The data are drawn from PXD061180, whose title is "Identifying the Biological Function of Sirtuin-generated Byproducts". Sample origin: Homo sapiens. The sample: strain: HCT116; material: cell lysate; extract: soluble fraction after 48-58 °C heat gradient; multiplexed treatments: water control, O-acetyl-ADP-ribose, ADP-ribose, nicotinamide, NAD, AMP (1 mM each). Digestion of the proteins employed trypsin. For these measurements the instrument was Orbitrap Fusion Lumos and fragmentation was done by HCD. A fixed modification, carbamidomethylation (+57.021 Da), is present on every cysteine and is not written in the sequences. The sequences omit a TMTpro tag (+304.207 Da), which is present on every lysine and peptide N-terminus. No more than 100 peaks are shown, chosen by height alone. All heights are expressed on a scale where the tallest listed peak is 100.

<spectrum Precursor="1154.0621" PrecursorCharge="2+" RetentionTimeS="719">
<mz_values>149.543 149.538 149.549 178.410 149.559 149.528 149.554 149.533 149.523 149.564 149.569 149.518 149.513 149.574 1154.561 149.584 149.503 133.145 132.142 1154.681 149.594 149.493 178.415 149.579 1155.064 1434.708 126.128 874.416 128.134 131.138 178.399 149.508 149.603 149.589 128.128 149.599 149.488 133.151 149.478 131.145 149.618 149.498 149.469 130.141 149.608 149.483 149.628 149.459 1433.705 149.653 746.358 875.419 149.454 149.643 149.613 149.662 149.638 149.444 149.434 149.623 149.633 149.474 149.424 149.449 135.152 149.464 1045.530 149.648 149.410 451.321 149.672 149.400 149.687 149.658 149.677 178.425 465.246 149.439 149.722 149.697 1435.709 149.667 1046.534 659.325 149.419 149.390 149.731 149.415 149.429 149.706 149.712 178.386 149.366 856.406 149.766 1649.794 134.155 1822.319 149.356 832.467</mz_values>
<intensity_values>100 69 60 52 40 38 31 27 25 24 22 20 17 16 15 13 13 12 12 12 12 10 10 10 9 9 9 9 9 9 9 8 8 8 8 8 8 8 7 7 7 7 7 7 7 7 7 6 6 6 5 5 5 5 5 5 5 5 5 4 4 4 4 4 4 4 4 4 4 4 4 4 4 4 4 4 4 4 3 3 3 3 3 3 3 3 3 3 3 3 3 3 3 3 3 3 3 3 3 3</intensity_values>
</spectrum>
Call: CGHSQPQYGTFCEK
Assignment confidence: high
Runners-up: none
Precursor error: +1.2 ppm | Backbone bonds with an ion: 6 of 13 | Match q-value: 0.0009 | Taxon: Homo sapiens | Observed mass: 2306.110 Da | Order not shown by the fragments: G2-H3, P6-Y8, G9-E13
Annotation: reporter ion 126.128; reporter ion 128.128; reporter ion 128.134; reporter ion 130.141; reporter ion 131.138; reporter ion 131.145; reporter ion 132.142; reporter ion 133.145; reporter ion 133.151; reporter ion 134.155; reporter ion 135.152; y1 451.321; b1 465.246; b3 659.325; b4 746.358; b5-H2O 856.406; b5 874.416; b5 iso1 875.419; y6 1045.530; y6 iso1 1046.534; y9 1433.705; y9 iso1 1434.708; y9 iso2 1435.709